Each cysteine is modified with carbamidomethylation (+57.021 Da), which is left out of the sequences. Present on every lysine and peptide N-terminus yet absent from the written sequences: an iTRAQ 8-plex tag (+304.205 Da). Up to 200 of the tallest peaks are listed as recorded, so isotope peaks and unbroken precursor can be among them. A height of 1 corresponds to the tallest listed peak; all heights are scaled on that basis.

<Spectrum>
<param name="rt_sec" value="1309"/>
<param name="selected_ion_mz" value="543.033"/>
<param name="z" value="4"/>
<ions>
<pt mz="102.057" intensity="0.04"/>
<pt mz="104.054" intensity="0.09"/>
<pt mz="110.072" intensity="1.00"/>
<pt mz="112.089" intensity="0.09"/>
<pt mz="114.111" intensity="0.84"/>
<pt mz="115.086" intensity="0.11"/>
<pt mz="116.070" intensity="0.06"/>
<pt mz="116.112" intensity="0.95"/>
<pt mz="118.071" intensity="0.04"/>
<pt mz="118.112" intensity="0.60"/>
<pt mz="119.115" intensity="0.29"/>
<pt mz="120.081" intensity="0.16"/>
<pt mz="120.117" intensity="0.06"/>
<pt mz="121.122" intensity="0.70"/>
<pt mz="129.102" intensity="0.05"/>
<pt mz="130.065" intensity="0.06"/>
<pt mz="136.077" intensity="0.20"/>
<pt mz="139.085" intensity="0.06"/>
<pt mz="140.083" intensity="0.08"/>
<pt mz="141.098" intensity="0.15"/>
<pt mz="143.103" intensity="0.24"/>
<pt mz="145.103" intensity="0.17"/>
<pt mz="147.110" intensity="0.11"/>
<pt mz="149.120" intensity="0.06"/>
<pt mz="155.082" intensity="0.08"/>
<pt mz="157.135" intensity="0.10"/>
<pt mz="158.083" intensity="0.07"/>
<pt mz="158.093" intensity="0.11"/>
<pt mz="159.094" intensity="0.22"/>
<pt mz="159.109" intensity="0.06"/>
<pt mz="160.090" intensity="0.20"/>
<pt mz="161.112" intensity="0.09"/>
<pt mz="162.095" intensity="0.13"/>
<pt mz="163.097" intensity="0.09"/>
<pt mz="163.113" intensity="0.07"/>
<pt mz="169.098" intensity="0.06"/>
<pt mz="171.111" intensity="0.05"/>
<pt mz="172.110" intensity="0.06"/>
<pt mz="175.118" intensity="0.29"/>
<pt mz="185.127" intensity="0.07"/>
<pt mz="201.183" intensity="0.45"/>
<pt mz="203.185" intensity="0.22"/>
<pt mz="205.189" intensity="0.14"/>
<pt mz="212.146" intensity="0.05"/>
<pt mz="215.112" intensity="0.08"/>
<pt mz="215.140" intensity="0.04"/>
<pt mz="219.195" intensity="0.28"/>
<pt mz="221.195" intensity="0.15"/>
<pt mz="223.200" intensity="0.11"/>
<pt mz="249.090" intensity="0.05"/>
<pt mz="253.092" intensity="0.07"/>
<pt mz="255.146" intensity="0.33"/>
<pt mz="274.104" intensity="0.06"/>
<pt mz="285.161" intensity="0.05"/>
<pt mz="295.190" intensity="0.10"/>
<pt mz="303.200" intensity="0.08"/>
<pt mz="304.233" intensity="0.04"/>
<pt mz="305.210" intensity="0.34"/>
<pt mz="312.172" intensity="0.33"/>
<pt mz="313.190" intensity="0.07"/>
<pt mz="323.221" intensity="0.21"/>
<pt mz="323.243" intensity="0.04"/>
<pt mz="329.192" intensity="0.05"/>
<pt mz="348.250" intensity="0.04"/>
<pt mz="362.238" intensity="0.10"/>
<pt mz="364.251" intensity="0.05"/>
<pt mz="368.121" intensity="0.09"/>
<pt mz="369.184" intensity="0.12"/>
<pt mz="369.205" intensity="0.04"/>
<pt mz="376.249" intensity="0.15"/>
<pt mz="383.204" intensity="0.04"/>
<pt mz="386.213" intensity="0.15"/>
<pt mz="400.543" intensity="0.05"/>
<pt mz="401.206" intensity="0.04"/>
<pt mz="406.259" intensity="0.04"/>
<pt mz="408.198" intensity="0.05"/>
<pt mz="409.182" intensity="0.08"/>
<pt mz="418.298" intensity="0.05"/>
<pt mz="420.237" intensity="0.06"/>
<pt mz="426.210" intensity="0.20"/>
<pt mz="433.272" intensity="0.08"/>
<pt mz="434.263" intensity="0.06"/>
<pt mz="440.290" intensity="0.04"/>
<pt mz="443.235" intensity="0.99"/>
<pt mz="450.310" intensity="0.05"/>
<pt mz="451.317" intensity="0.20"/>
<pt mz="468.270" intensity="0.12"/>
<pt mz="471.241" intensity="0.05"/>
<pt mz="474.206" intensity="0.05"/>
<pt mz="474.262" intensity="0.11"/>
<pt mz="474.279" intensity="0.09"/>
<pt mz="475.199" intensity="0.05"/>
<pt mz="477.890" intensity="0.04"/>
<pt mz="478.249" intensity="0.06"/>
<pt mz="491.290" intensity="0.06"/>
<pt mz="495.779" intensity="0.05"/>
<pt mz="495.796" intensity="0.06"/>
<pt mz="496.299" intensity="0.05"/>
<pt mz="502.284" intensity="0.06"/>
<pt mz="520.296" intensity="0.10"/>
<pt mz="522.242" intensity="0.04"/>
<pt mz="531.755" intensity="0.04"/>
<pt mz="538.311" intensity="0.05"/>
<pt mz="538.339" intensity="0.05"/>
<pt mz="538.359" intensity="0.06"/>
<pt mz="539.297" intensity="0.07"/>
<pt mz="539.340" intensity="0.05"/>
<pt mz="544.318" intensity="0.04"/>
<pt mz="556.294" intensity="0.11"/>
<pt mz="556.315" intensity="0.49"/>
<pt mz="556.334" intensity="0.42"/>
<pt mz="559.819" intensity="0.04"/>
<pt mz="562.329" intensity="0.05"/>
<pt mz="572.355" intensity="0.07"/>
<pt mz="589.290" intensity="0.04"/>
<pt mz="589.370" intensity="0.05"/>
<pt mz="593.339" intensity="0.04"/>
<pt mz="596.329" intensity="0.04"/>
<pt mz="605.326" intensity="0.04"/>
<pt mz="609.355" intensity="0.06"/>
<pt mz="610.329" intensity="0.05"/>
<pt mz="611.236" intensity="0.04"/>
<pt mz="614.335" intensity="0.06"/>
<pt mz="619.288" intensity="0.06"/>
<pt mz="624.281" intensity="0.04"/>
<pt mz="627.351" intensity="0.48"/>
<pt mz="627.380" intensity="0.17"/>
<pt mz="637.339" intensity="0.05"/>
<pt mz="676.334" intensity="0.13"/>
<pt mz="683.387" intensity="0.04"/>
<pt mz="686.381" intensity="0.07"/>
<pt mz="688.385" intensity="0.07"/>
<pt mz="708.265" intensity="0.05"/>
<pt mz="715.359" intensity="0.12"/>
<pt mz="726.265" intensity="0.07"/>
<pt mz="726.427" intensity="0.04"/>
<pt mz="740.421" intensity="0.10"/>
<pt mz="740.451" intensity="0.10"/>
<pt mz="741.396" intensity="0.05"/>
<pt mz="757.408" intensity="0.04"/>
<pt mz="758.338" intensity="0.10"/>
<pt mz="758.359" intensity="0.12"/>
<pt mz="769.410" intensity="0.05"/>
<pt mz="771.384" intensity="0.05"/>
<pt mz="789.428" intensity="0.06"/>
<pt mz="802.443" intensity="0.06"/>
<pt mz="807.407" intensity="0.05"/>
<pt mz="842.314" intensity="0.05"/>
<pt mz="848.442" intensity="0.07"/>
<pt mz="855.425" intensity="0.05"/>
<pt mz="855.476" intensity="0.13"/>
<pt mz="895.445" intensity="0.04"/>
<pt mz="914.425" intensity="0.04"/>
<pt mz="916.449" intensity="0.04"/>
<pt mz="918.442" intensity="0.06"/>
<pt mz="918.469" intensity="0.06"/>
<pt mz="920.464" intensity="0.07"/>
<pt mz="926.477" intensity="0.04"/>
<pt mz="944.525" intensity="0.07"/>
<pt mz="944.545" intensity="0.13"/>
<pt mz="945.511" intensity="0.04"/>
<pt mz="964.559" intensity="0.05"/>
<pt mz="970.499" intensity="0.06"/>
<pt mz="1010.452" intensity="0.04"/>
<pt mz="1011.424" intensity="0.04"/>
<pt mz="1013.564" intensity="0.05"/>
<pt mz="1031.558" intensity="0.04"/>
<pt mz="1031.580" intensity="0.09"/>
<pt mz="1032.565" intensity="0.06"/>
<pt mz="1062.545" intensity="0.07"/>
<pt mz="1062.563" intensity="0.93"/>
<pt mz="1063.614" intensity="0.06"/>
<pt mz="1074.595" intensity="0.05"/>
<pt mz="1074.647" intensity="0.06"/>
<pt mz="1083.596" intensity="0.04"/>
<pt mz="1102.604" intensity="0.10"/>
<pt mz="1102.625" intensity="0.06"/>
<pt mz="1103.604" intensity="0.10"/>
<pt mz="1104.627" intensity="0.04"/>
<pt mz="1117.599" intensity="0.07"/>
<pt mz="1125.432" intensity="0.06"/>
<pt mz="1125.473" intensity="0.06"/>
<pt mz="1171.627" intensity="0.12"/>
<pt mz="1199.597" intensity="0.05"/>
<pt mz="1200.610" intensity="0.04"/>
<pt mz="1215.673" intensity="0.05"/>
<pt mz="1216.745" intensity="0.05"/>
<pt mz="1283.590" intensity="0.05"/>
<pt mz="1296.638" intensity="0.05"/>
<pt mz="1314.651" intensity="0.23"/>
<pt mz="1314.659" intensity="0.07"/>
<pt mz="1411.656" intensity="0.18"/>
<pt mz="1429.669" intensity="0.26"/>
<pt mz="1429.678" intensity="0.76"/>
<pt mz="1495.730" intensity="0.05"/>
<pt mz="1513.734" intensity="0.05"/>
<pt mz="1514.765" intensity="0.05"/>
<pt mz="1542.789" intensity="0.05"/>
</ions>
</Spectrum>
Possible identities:
1) AGRPGFGDHDDLALGGGPR (confidence 99%)
Molecular formula: C86[13C]7H145N30[15N]O29
Monoisotopic mass: 2168.1030 Da
Explained intensity: 50%
Cleavages seen: 14 of 18
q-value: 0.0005
Neutral mass: 2168.103 Da
Stretches of unproven order: P4-G7, G17-P18
Peak identities: imm(H) at 110.072, tag reporter at 114.111, tag reporter at 116.112, tag reporter at 118.112, tag reporter at 119.115, tag reporter at 120.117, tag reporter at 121.122, int PG at 155.082, int LA-CO at 157.135, y1-NH3+ at 158.093, int LG at 171.111, y1+ at 175.118, int LA at 185.127, int DH at 253.092, y2-NH3+ at 255.146, b3++ at 295.190, whole tag at 305.210, y3-NH3+ at 312.172, y3+ at 329.192, a1+ at 348.250, int DHD at 368.121, y4-NH3+ at 369.184, b1+ at 376.249, y4+ at 386.213, b9+++ at 400.543, y12+++ at 408.198, y5-NH3+ at 426.210, b2+ at 433.272, y5+ at 443.235, b7++ at 474.279, y6-NH3+ at 539.297, y6+ at 556.315, b3-NH3+ at 572.355, b3+ at 589.370, y7-NH3+ at 610.329, y7+ at 627.351, b5-NH3+ at 726.427, y8+ at 740.451, b13++ at 807.407, b14-NH3++ at 855.425, y9+ at 855.476, y10+ at 970.499, b8+ at 1062.563, b10-H2O+ at 1296.638, b10+ at 1314.651, b11-H2O+ at 1411.656, b11+ at 1429.678

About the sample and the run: The sample analysed here came from Felis catus. The protein sample was treated with trypsin for digestion. Measurements were performed with TripleTOF 5600 as the instrument.